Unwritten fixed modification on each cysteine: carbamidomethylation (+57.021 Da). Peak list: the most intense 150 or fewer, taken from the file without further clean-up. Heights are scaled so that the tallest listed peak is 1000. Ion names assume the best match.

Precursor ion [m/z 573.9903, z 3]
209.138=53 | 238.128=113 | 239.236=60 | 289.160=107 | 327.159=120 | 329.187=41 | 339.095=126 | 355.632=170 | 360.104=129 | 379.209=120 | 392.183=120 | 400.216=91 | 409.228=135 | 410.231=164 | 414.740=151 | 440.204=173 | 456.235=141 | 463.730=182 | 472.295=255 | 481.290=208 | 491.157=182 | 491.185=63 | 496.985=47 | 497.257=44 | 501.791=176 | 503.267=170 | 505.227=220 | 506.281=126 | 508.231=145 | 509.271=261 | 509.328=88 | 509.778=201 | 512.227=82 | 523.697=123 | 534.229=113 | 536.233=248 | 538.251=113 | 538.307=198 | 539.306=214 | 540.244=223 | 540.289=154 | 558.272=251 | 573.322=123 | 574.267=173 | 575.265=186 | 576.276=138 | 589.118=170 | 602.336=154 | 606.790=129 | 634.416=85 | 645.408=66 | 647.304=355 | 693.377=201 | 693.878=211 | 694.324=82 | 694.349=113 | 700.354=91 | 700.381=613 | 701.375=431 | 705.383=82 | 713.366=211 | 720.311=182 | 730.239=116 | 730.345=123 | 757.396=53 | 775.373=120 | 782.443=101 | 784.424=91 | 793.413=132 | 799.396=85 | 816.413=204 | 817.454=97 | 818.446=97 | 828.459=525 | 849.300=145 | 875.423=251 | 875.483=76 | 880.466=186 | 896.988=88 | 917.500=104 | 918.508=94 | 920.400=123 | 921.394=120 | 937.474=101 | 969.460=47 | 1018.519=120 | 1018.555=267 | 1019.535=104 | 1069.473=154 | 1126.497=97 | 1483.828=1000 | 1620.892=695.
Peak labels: 472.295 y4, 700.381 y6 +PM, 414.740 y7^2+ +K, 1483.828 y14, 1620.892 y15 +H, 793.413 b8, 501.791 b10-H2O^2+, 209.138 a2
Proposed peptide: VHVVTADAVKPMPVTR, highly likely
Mods: none | Precursor error: -0.6 ppm | Matched intensity: 20% | Bond coverage: 6 of 15 | Species: Caulobacter vibrioides | Precursor neutral mass: 1718.949 Da

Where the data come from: Derived from Caulobacter vibrioides NA1000. Proteolysis: trypsin. The mass spectrometer was timsTOF Pro.